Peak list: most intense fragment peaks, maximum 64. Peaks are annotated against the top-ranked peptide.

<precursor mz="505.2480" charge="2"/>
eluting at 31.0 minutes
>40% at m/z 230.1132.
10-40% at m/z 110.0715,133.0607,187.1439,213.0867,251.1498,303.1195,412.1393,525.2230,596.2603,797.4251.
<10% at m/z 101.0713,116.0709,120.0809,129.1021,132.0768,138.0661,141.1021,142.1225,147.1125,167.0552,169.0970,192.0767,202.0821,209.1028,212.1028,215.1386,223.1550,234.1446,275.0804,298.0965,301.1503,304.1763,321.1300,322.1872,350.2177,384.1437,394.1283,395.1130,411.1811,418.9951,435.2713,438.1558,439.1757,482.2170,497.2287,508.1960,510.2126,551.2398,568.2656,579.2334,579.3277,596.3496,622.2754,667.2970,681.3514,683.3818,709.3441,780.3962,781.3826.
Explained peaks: 133.06 = y1 +N, 230.11 = y2 +P, 301.15 = y3 +A, 275.08 = b2 +NC(+57.02), 412.14 = b3 +H, 525.22 = b4 +L, 596.26 = b5 +A, 709.34 = b6 +I, 212.10 = y2-H2O, 213.09 = y2-NH3, 394.13 = b3-H2O, 395.11 = b3-NH3, 508.20 = b4-NH3, 579.23 = b5-NH3, 384.14 = a3, 497.23 = a4, 568.27 = a5, 681.35 = a6, 141.10 = internal-AP-CO, 169.10 = internal-AP, 223.16 = internal-HL-CO, 251.15 = internal-HL, 298.10 = internal-C(+57.02)H, 322.19 = internal-HLA, 411.18 = internal-C(+57.02)HL, 435.27 = internal-HLAI, 482.22 = internal-C(+57.02)HLA, 110.07 = imm(H)
ID: NC(+57.02)HLAIAPN, 99%
Molecular formula: C42H68N14O13S
Calculated mass: 1008.4811 Da
Error: +0.3 ppm
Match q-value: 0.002
From protein: Lactotransferrin (Ltf, P08071)
Stretches of unproven order: N1-C2

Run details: Sample organism: Mus musculus. Experimental condition: strain: CD1; material: plasma; extract: heparin-bound fraction; health: normal pancreas. Proteins were digested with trypsin. Mass spectrometer: Q Exactive.